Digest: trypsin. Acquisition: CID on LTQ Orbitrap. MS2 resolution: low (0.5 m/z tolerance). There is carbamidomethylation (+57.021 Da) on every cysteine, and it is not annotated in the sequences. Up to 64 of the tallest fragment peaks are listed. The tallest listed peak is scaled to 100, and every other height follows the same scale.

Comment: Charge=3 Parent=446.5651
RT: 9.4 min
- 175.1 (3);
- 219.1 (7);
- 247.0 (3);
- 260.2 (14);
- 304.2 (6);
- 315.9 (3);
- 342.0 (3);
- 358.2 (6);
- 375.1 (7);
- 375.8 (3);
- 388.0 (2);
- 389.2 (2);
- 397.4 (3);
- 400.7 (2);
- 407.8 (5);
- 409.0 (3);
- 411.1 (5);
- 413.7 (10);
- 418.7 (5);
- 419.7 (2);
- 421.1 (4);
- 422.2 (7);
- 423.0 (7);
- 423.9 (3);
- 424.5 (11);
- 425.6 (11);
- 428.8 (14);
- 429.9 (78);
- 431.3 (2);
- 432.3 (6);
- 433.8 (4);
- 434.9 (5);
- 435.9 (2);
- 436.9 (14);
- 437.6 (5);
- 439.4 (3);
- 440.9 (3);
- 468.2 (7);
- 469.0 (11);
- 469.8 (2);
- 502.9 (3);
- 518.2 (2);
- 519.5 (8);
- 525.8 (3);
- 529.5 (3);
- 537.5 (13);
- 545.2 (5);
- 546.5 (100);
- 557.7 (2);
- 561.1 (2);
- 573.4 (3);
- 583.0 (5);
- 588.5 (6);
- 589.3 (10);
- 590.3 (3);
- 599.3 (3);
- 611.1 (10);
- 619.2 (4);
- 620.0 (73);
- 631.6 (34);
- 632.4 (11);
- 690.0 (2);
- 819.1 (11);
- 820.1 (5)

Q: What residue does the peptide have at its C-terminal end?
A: The residue is arginine (R).

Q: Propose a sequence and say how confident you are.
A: VFGRETESKER (almost certain)

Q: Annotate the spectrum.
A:
* 175.1 = y1
* 260.2 = y4^2
* 546.5 = y9^2
* 620.0 = y10^2
* 413.7 = y10^3
* 589.3 = b5
* 537.5 = y9-18^2
* 611.1 = y10-18^2
* 590.3 = b5+i

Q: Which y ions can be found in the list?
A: y1, y4, y9 and y10.

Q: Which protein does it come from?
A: ATP-binding cassette subfamily B protein (C8U37_103190, A0A2T5IPP5), residues 231 to 241.

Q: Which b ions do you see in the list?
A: b5.